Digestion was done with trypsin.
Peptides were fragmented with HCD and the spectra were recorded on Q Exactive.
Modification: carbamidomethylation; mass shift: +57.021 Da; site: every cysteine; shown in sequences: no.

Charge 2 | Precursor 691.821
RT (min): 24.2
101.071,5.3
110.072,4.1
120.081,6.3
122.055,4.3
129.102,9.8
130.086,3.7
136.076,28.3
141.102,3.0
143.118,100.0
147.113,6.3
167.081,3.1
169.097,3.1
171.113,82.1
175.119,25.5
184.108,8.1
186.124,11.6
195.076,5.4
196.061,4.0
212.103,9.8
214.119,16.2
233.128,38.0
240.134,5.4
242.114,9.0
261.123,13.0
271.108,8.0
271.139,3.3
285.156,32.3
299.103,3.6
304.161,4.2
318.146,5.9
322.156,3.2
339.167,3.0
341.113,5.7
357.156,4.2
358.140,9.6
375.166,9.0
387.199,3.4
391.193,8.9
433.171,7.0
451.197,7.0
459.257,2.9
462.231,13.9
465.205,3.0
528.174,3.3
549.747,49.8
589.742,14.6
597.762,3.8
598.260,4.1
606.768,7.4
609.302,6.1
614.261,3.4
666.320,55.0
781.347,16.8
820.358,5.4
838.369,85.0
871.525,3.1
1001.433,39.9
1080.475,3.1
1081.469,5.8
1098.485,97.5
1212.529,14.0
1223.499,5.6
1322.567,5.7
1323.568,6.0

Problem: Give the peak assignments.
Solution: 175.119 is y(1) +R, 304.161 is y(2) +E, 391.193 is y(3) +S, 462.231 is y(4) +A, 609.302 is y(5) +F, 666.320 is y(6) +G, 781.347 is y(7) +D, 838.369 is y(8) +G, 1001.433 is y(9) +Y, 1098.485 is y(10) +P, 549.747 is y(10)++, 1212.529 is y(11) +N, 606.768 is y(11)++, 171.113 is b(2) +AV, 285.156 is b(3) +N, 820.358 is y(8)-H2O, 1080.475 is y(10)-H2O, 597.762 is y(11)-H2O++, 598.260 is y(11)-NH3++, 143.118 is a(2), 184.108 is int. NP-CO, 186.124 is int. VN-CO, 212.103 is int. NP, 214.119 is int. VN, 233.128 is int. PY-CO, 261.123 is int. PY, 318.146 is int. PYG, 375.166 is int. NPY, 433.171 is int. PYGD, 120.081 is immonium F, 136.076 is immonium Y

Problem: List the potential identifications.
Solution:
  AVNPYGDGFASER (0.99)